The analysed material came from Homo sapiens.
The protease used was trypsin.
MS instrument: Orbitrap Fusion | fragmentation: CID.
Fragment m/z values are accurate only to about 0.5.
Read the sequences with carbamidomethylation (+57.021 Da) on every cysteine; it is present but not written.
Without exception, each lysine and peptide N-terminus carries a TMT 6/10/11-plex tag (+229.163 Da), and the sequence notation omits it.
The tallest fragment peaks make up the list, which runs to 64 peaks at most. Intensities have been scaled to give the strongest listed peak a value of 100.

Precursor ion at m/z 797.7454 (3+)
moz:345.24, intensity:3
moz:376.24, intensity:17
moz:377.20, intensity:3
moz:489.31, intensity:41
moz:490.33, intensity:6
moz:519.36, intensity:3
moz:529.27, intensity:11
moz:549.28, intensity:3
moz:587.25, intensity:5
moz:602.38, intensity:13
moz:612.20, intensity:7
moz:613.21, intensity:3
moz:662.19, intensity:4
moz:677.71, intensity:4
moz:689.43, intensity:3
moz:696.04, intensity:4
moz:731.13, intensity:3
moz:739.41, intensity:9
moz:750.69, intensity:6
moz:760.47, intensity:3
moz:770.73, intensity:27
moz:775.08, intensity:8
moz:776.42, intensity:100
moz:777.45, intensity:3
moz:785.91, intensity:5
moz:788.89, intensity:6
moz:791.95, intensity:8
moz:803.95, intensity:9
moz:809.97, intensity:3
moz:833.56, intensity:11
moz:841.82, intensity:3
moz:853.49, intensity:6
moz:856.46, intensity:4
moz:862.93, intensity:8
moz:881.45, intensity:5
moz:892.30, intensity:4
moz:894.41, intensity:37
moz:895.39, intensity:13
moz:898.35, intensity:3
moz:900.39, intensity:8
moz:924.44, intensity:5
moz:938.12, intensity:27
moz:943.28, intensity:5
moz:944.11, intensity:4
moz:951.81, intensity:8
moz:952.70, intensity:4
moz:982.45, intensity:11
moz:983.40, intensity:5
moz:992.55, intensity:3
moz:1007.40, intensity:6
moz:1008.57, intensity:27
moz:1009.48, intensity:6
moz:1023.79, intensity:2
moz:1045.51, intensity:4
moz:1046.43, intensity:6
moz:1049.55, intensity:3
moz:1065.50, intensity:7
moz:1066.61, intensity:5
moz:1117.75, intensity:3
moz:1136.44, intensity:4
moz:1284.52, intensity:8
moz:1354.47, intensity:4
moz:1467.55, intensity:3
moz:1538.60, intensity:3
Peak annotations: 376.24 [y1], 489.31 [y2], 602.38 [y3], 739.41 [y4], 853.49 [y5], 924.44 [y6], 519.36 [y7^2], 345.24 [b1], 549.28 [b3], 662.19 [b4], 892.30 [b6], 1007.40 [b7], 1136.44 [b8], 1354.47 [b10], 677.71 [b10^2], 1467.55 [b11], 1538.60 [b12], 951.81 [b15^2], 1008.57 [b16^2], 377.20 [y1 isotope], 490.33 [y2 isotope]
Possible peptides:
1. DGM(+15.99)LDDDEFALANHLIK, probability 99%
Chemical formula: C99[13C]8H169N23[15N]2O34S
Calculated monoisotopic mass: 2390.2194 Da
Explained intensity: 30%
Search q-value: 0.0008
Taxon: Homo sapiens
Neutral mass: 2390.214 Da